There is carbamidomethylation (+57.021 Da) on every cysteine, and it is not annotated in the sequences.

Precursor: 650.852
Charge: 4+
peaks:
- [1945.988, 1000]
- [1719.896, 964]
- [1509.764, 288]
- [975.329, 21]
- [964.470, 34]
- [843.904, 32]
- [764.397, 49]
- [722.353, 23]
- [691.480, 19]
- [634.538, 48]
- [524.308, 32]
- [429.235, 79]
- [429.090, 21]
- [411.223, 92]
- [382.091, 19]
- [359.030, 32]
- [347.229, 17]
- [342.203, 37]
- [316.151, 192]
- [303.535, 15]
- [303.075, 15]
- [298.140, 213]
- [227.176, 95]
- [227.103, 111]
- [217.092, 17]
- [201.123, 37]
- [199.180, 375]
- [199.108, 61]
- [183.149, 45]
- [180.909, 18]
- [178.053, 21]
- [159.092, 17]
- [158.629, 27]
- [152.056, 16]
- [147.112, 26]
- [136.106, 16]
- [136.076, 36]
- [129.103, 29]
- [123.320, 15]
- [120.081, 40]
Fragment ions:
y1-H2O	129.103
y1	147.112
PE-CO internal	199.108
a2	199.180
y4-NH3++	201.123
PE internal	227.103
b2	227.176
PEA internal	298.140
IDS internal	316.151
b3	342.203
y3	347.229
b4-H2O	411.223
b4	429.235
b5-H2O	524.308
y15	1509.764
y17	1719.896
y19	1945.988
What it could be: {"LIDSIIPEPLGGAHRNPEAMAASLK": "fairly high"}
Modifications: none
Chemical formula: C114H190N32O35S
Intensity explained: 86%
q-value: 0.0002
Organism: Escherichia coli
Precursor neutral mass: 2599.379 Da
Order taken from the database: P7-E8, P9-L10, G11-A22, S23-L24

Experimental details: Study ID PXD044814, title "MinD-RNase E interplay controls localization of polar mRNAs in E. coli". Organism(s): Escherichia coli. Experimental condition: strain: chi1488 (minicell-producing); material: minicells (cell poles); extract: anti-GFP pull-down of MS2-GFP-bound RNA, on-bead tryptic digest. Digestion: trypsin. The data come from Q Exactive Plus. The peak lists were processed by MaxQuant, which moves fragments of known charge to their 1+ m/z.